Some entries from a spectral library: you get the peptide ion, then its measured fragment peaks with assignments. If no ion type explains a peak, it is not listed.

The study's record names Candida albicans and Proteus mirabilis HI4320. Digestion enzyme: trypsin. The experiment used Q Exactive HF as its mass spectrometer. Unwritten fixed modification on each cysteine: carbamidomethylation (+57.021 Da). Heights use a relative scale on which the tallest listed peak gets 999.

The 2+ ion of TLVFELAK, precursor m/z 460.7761
120.081	176	imm(F)
129.102	121	y1-H2O
187.144	999	a2
215.140	174	b2
218.150	120	y2
219.150	100	internal VF-CO
247.145	195	internal VF
249.122	123	internal FE-CO
277.119	181	internal FE
331.232	160	y3
376.188	179	internal VFE
607.340	118	y5
706.411	124	y6
Estimated probability: 99%

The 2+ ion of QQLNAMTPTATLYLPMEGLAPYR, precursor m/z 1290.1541
136.075	78	imm(Y)
175.119	191	y1
186.087	96	internal NA
228.134	272	internal LN
239.113	337	b2-H2O
240.097	402	b2-NH3
257.124	396	b2
299.171	170	internal LNA
352.198	151	b3-H2O
353.181	326	b3-NH3
370.209	167	b3
427.229	77	internal QLNA
435.235	325	y3
466.246	162	b4-H2O
467.224	299	b4-NH3
506.270	134	y4
537.277	194	b5-H2O
538.262	999	b5-NH3
555.287	89	b5
599.283	81	internal PMEGLA
647.337	67	internal PTATLY
668.317	85	b6-H2O
669.307	118	b6-NH3
676.380	397	y6
770.357	81	b7-NH3
1033.510	611	y9
1146.595	177	y10
1147.598	210	y10 isotope
1309.670	152	y11
1310.663	164	y11 isotope
1523.773	96	y13
1792.943	474	y16
Estimated probability: 99%

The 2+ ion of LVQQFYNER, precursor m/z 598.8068
120.081	557	imm(F)
136.076	516	imm(Y)
175.119	554	y1
185.165	999	a2
213.160	232	b2
287.134	165	y2-NH3
304.163	157	y2
401.174	209	y3-NH3
418.204	404	y3
581.265	572	y4
728.335	776	y5
839.368	137	y6-NH3
856.395	473	y6
967.433	275	y7-NH3
984.455	593	y7
Estimated probability: 99%

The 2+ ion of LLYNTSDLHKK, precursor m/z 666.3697
129.102	311	y1-H2O
130.086	101	y1-NH3
136.076	927	imm(Y)
147.113	124	y1
198.087	35	internal NT-H2O
199.180	999	a2
216.098	76	internal NT
227.175	429	b2
249.159	175	internal LY-CO
250.119	50	internal YN-CO
251.150	104	internal LH
266.160	290	internal HK
275.206	158	y2
277.156	44	internal LY
278.113	152	internal YN
379.162	35	internal YNT
379.244	43	internal LHK
412.265	236	y3
453.209	65	internal SDLH
525.350	200	y4
727.407	149	y6
811.423	44	y7-NH3
828.461	205	y7
924.477	50	y8-H2O
925.475	86	y8-NH3
942.495	273	y8
1087.544	40	y9-H2O
1088.546	44	y9-NH3
1105.560	279	y9
Estimated probability: 99%

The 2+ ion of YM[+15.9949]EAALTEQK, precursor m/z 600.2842
129.103	734	y1-H2O
130.087	230	y1-NH3
136.076	999	imm(Y)
147.113	265	y1
247.108	154	b2-CH4SO
257.160	132	y2-H2O
258.144	284	y2-NH3
272.125	74	internal EAA
275.172	150	y2
311.107	163	b2
348.122	65	internal M[+15.9949]EA
386.204	90	y3-H2O
440.148	65	b3
505.265	198	y4
618.343	125	y5
689.381	98	y6
760.418	125	y7
889.461	109	y8
Estimated probability: 99%

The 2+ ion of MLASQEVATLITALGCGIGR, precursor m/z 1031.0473
158.093	144	y1-NH3
159.077	238	internal AS
175.119	415	y1
185.129	218	internal LA
201.124	235	internal EV-CO
215.137	137	internal TL
216.097	386	internal SQ
217.137	999	a2
229.118	244	internal EV
232.140	251	y2
245.133	731	b2
258.107	348	internal QE
269.125	128	internal ASQ-H2O
287.137	171	internal ASQ
316.168	439	b3
345.141	294	internal SQE
357.177	183	internal QEV
416.176	290	internal ASQE
444.211	184	internal SQEV
619.301	786	y6
660.310	131	b6
732.379	400	y7
803.414	394	y8
904.466	951	y9
1017.547	710	y10
1130.622	372	y11
1231.680	673	y12
1302.720	914	y13
1401.786	431	y14
Estimated probability: 99%